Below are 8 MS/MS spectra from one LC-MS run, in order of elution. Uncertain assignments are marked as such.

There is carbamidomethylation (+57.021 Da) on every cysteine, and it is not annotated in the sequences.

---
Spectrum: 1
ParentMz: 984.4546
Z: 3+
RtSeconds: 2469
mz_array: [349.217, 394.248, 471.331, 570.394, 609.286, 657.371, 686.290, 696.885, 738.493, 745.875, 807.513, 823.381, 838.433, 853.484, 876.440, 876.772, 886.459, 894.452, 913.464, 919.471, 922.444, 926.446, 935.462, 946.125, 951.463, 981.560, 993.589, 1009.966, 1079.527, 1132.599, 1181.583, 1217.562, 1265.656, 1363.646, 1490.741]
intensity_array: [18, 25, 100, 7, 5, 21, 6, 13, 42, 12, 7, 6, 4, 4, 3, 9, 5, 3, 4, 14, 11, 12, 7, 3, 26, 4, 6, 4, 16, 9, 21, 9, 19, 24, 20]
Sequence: KPPAPPS(ph)PVQSQS(ph)PSTNWS(ph)PAVPVKK [80%]; alternatively KPPAPPS(ph)PVQS(ph)QSPSTNWS(ph)PAVPVKK [5%]
The peaks do not settle the modification site.
Interpreted peaks, assuming the first: b4 (394.25), y4 (471.33), y5 (570.39), b7-H3PO4 (657.37), int. PPS(ph)PVQ (686.29), y13-H3PO4 2+ (696.89), y7 (738.49), y13 2+ (745.88), y8-H3PO4 (807.51), b9-H3PO4 (853.48), b9 (951.46), b10-H3PO4 (981.56), y9-H3PO4 (993.59), b10 (1079.53), b13-H3PO4 (1363.65), y13 (1490.74)

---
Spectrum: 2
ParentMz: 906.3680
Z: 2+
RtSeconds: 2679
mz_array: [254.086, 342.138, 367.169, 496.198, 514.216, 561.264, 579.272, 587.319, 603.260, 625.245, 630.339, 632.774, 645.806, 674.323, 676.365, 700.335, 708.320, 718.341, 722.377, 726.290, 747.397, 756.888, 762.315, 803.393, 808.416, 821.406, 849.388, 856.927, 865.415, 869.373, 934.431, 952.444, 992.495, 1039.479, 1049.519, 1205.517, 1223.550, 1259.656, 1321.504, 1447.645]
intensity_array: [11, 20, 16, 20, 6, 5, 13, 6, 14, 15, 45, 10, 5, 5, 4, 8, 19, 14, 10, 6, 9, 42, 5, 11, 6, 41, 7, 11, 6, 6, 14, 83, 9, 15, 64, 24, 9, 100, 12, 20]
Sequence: SFSKEELMSS(ph)DLEET [75%]; alternatively SFSKEELMSSDLEET(ph) [10%]
The peaks do not settle the modification site.
Interpreted peaks, assuming the first: b5-H2O (561.26), b5 (579.27), b6 (708.32), y7-H3PO4 (762.32), b7-H2O (803.39), b7 (821.41), b8-H2O (934.43), b8 (952.44), b9 (1039.48), b11 (1321.50)

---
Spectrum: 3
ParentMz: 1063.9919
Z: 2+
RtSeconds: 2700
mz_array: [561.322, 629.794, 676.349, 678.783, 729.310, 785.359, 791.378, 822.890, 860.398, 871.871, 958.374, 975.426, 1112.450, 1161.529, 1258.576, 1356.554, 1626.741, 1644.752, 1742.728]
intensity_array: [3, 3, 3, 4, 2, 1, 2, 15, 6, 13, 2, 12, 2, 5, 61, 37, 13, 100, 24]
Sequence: SAIIPSTTPSVDS(ph)DDESVVK [90%]
Error: +1.2 ppm | Bond coverage: 7 of 19 | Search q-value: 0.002 | Residues whose order the peaks leave open: S1-I4, P5-T7, P9-D12, E16-K20
Interpreted peaks: y5 (561.32), y12-H3PO4 2+ (629.79), y6 (676.35), y12 2+ (678.78), y13 2+ (729.31), y7 (791.38), y8-H3PO4 (860.40), y16 2+ (871.87), y8 (958.37), y9-H3PO4 (975.43), y11-H3PO4 (1161.53), y12-H3PO4 (1258.58), y12 (1356.55), y16-H3PO4 (1644.75), y16 (1742.73)

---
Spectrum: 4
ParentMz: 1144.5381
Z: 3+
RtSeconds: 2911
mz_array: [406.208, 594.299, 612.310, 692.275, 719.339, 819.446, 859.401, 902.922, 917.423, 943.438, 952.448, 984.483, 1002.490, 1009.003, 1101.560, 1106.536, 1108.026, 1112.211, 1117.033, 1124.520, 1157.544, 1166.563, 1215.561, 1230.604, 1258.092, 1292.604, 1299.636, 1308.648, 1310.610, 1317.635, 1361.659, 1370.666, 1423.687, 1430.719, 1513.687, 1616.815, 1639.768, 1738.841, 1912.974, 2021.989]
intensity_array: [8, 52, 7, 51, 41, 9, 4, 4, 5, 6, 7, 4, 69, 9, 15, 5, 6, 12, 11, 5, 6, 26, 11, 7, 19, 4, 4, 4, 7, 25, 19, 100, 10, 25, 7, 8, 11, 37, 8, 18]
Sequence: VQPGCYLPSNPEAIVLDIDYKSGT(ph)PMQSAAK at M+2 [35%]; alternatively VQPGCYLPSNPEAIVLDIDY(ph)KSGTPMQSAAK at M+2 [15%]; alternatively VQPGCYLPSNPEAIVLDIDYKS(ph)GTPMQSAAK at M+2 [10%]
The peaks do not settle the modification site.
Interpreted peaks, assuming the first: y16 2+ (902.92), y17-H2O 2+ (943.44), y17 2+ (952.45), b9 (1002.49), y18 2+ (1009.00), y21 2+ (1157.54), b22 2+ (1230.60), y23 2+ (1258.09), y30-H3PO4 2+ (1616.82)

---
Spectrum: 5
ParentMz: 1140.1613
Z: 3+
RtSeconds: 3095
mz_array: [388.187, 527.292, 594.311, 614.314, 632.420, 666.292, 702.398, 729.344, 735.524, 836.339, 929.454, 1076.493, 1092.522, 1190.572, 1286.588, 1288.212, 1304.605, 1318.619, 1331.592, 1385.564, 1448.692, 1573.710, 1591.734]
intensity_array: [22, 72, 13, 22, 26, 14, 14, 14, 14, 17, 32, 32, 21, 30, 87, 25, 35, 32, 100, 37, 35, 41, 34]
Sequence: KALSEEMADTLEEGSASPTS(ph)PDYSLDSPGPEK [50%]; alternatively KALSEEMADTLEEGSAS(ph)PTSPDYSLDSPGPEK [25%]; alternatively KALSEEMADTLEEGSASPT(ph)SPDYSLDSPGPEK [5%]; alternatively KALSEEMADTLEEGS(ph)ASPTSPDYSLDSPGPEK [5%]
The peaks do not settle the modification site.
Interpreted peaks, assuming the first: y5 (527.29), y6 (614.31), y7 (729.34), y9 (929.45), b10 (1076.49), y10 (1092.52), y12-H2O (1286.59), y12 (1304.61), b12 (1318.62), b15-H2O (1573.71), b15 (1591.73)

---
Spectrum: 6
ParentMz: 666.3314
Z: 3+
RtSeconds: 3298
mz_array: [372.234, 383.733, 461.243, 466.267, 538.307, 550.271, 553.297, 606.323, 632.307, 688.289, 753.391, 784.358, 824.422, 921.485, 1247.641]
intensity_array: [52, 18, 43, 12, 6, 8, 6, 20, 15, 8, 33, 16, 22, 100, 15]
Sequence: PSPAISVS(ph)VSAPAFYAPQK [55%]; alternatively PSPAISVSVS(ph)APAFYAPQK [30%]
The peaks do not settle the modification site.
Interpreted peaks, assuming the first: y8 2+ (461.24), b5 (466.27), b6 (553.30), y5 (606.32), y6 (753.39), y7 (824.42), y8 (921.49), y12-H3PO4 (1247.64)

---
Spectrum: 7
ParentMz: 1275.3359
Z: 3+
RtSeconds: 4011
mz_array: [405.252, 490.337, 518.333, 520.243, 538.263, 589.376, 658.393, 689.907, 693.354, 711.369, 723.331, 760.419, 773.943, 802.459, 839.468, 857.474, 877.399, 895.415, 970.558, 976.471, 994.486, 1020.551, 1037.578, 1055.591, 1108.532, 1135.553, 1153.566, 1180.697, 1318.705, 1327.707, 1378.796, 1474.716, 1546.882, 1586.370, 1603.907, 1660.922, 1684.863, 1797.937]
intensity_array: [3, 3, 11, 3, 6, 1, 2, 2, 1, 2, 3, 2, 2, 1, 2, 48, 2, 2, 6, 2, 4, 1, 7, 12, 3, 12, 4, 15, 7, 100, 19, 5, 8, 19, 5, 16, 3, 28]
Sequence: T(ph)SFLHLLHQNSFATGLTATVGVDFRVKTLLVDNK at M+1 [15%]; alternatively TS(ph)FLHLLHQNSFATGLTATVGVDFRVKTLLVDNK at M+1 [15%]; alternatively TSFLHLLHQNS(ph)FATGLTATVGVDFRVKTLLVDNK at M+1 [10%]; alternatively TSFLHLLHQNSFAT(ph)GLTATVGVDFRVKTLLVDNK at M+1 [5%]
The peaks do not settle the modification site.
Interpreted peaks, assuming the first: y11-NH3 2+ (658.39), y13 2+ (773.94), y7 (802.46), y13 (1546.88), y14 (1603.91)

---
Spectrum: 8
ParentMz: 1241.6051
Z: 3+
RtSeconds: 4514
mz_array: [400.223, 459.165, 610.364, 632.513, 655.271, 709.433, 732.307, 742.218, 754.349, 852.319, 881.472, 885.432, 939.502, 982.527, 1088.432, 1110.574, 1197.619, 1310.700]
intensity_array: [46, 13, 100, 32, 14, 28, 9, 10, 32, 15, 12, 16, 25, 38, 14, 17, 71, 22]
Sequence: S(ph)M(ox)EELTVIQCTSQELPAQTGLLSQTGDVPLPAGR [30%]; alternatively SM(ox)EELT(ph)VIQCTSQELPAQTGLLSQTGDVPLPAGR [25%]; alternatively SM(ox)EELTVIQCTS(ph)QELPAQTGLLSQTGDVPLPAGR [20%]; alternatively SM(ox)EELTVIQCT(ph)SQELPAQTGLLSQTGDVPLPAGR [10%]
The peaks do not settle the modification site.
Interpreted peaks, assuming the first: y4 (400.22), y6 (610.36), y7 (709.43), y9 (881.47), y19 2+ (939.50), y10 (982.53), y11 (1110.57), y12 (1197.62), y13 (1310.70)

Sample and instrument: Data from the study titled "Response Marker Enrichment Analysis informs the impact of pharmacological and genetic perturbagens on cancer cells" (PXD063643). Sample species: Homo sapiens. Sample conditions: strain: MV4-11; material: acute myeloid leukaemia cell line cells; health: acute myeloid leukaemia; treatment: cytarabine; dose: 2 µM; time: 2 h; extract: phosphopeptide enrichment (TiO2). Peptides were generated by digestion with trypsin. Acquisition instrument: Q Exactive.